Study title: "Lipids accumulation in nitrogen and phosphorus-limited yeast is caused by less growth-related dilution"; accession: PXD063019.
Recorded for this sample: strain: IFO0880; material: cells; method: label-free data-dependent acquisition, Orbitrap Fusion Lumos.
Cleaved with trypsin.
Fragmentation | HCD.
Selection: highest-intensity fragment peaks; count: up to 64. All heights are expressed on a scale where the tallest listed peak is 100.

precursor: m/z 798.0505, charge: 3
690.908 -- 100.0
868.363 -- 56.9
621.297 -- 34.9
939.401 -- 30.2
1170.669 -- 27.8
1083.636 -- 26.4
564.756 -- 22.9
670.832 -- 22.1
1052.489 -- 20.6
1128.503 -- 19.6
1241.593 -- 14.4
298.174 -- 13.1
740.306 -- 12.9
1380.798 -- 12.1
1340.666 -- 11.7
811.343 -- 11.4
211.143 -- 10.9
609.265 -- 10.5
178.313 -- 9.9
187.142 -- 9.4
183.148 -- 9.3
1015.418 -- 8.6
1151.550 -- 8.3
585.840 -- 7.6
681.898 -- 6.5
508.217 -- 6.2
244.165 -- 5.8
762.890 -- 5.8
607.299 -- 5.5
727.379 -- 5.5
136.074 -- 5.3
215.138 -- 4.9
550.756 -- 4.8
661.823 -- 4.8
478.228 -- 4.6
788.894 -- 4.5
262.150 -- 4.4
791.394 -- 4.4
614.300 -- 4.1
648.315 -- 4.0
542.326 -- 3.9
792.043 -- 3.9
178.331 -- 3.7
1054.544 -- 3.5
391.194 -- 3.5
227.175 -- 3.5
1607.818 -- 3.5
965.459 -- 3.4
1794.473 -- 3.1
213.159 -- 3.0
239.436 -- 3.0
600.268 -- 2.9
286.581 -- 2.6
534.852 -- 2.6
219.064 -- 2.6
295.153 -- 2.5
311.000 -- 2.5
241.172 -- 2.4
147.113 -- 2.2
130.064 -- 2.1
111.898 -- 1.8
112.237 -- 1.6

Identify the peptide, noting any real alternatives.
AYNADHQSQLLVLAGAMMSESR (99%)

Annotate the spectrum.
immonium Y (136.074); internal-LV (213.159); internal-LL (227.175); y2 (262.150); y3 (391.194); y4 (478.228); b9 2+ (508.217); b10 2+ (564.756); y5 (609.265); b11 2+ (621.297); b12-H2O 2+ (661.823); b12 2+ (670.832); b13 2+ (727.379); y6 (740.306); b14 2+ (762.890); b15 2+ (791.394); parent-H2O 3+ (792.043); y7 (811.343); y8 (868.363); y9 (939.401); b9 (1015.418); y10 (1052.489); b10 (1128.503); y11 (1151.550); b11 (1241.593); b12 (1340.666)

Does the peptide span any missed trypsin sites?
No site was missed.